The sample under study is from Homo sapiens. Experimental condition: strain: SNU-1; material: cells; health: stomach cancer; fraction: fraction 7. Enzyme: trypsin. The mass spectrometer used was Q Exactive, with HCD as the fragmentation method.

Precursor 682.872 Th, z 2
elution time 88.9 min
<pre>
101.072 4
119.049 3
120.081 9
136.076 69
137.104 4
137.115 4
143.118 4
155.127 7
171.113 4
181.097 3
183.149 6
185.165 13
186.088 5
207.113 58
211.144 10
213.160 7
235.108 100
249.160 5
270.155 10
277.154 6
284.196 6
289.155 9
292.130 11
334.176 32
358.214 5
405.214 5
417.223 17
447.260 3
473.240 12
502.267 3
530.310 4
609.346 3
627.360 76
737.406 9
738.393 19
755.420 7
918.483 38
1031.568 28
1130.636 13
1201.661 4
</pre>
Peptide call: YAVLYQPLFDK[Label:13C(6)15N(2)]
How sure: confident
Modified residues: a heavy SILAC label on K11 | Chemical formula: C61[13C]6H97N11[15N]2O17 | Monoisotopic mass: 1363.7267 Da | Matched intensity: 93% | Backbone bonds with an ion: 9 of 10 | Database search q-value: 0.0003
Interpreted peaks: 155.127 (y1); 270.155 (y2); 417.223 (y3); 530.310 (y4); 627.360 (y5); 755.420 (y6); 918.483 (y7); 1031.568 (y8); 1130.636 (y9); 235.108 (b2); 334.176 (b3); 447.260 (b4); 137.115 (y1-H2O); 609.346 (y5-H2O); 737.406 (y6-H2O); 207.113 (a2); 143.118 (int. AV-CO); 171.113 (int. AV); 183.149 (int. PL-CO); 185.165 (int. VL-CO); 211.144 (int. PL); 213.160 (int. VL); 249.160 (int. LY-CO); 277.154 (int. LY); 284.196 (int. AVL); 292.130 (int. YQ); 358.214 (int. PLF); 405.214 (int. LYQ); 473.240 (int. PLFD); 502.267 (int. LYQP); 101.072 (Imm-Q); 120.081 (Imm-F); 136.076 (Imm-Y)